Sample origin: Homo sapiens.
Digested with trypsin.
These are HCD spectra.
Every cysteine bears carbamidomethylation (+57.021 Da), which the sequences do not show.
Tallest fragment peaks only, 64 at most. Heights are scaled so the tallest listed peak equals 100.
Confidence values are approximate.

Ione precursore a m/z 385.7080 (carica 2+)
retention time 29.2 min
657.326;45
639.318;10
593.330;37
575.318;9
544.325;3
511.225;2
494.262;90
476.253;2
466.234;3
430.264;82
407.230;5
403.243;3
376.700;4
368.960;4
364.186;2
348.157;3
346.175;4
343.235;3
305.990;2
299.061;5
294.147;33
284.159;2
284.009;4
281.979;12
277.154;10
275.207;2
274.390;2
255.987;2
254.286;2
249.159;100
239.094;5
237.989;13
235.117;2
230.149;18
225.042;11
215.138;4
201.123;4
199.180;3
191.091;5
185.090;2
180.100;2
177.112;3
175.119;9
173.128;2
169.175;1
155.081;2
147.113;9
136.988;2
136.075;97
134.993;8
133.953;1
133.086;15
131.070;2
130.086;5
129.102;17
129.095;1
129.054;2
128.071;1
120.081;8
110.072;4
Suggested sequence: LYSLM[Oxidation]K (95%); or LYSIM[Oxidation]K (5%)
The sequence fits with Ile and with Leu.
Mods: oxidation on M5; Calculated monoisotopic mass: 769.4044 Da; Precursor mass error: -3.8 ppm; Explained intensity: 78%; Cleavages seen: 5 of 5; Observed mass: 769.401 Da
Fragment annotation under the best match: 129.10 -> y1-H2O, 130.09 -> y1-NH3, 136.08 -> Y immonium, 147.11 -> y1, 173.13 -> int(SL-CO), 201.12 -> int(SL), 230.15 -> y2-CH4SO, 249.16 -> a2, 277.15 -> b2, 294.15 -> y2, 343.24 -> y3-CH4SO, 346.18 -> b3-H2O, 348.16 -> int(SLM[Oxidation]), 364.19 -> b3, 376.70 -> parent-H2O^2, 407.23 -> y3, 430.26 -> y4-CH4SO, 476.25 -> y4-H2O, 494.26 -> y4, 593.33 -> y5-CH4SO, 639.32 -> y5-H2O, 657.33 -> y5